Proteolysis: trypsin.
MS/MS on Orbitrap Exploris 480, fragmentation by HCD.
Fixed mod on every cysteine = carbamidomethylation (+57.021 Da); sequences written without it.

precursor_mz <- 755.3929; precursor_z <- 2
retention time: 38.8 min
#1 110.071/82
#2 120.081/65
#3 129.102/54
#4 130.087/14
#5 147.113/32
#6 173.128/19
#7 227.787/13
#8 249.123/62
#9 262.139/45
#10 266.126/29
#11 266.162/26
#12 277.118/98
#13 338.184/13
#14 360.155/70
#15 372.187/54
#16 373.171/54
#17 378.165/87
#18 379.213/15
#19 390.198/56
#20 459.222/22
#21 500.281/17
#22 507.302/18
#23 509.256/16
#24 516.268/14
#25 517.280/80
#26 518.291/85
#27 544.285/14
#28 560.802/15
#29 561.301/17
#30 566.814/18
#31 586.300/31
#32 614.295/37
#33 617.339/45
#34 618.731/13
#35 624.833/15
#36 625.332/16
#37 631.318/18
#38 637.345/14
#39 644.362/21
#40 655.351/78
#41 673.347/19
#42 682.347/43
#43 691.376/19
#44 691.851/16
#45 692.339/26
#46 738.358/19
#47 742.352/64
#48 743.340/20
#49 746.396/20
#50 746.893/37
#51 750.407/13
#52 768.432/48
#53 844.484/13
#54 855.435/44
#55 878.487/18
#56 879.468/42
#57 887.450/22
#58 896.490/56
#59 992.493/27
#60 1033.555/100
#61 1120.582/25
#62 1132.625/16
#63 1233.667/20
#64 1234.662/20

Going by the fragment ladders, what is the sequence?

Converting the precursor at m/z 755.3929 (2+) to neutral mass gives 1508.771 Da.

From the C-terminus, the y series, with water plus one proton (19.018) as its origin:
y1 147.113: +128.095 = K
y2 262.139: +115.026 = D
y3 390.198: +128.059 = Q
y4 518.291: +128.093 = K
y5 655.351: +137.060 = H
y6 768.432: +113.081 = L/I
y7 896.490: +128.058 = Q
y8 1033.555: +137.065 = H
y9 1132.625: +99.070 = V
y10 1233.667: +101.042 = T
Mass difference, last y ion to MH+: 276.11 = a gap consistent with E + F

b series, read from the N-terminus, beginning at a proton (1.007):
b2 277.118: +276.111 = a gap consistent with E + F
b3 378.165: +101.047 = T
b5 614.295: +236.130 = a gap consistent with H + V
b6 742.352: +128.057 = Q
b7 855.435: +113.083 = L/I
b8 992.493: +137.058 = H
b9 1120.582: +128.089 = K
Last b ion to MH+ minus water: 371.19 = an unassigned stretch

Result: [276.111 Da]TVHQLHKQDK, incomplete where a mass is shown. L stands for leucine or isoleucine, which have the same mass.

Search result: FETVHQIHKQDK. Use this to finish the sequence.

276.111 Da is FE, whose residues add up to 276.111.
Peptide mass: 1508.774 Da (calculated).

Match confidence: 99%
Peaks accounted for: 110.071 (Imm-H), 120.081 (Imm-F), 129.102 (y1-H2O+), 130.087 (y1-NH3+), 147.113 (y1+), 249.123 (a2+), 262.139 (y2+), 266.126 (internal-HQ), 266.162 (internal-HK), 277.118 (b2+), 338.184 (internal-TVH), 360.155 (b3-H2O+), 372.187 (y3-H2O+), 373.171 (y3-NH3+), 378.165 (b3+), 390.198 (y3+), 459.222 (b4-H2O+), 500.281 (y4-H2O+), 507.302 (internal-QIHK), 516.268 (internal-HQIH), 517.280 (y8++), 518.291 (y4+), 560.802 (b9++), 561.301 (b9++ iso1), 566.814 (y9++), 586.300 (a5+), 614.295 (b5+), 617.339 (y10++), 624.833 (b10++), 625.332 (b10++ iso1), 637.345 (y5-H2O+), 655.351 (y5+), 682.347 (b11++), 742.352 (b6+), 768.432 (y6+), 855.435 (b7+), 878.487 (y7-H2O+), 879.468 (y7-NH3+), 896.490 (y7+), 992.493 (b8+), 1033.555 (y8+), 1120.582 (b9+), 1132.625 (y9+), 1233.667 (y10+), 1234.662 (y10+ iso1)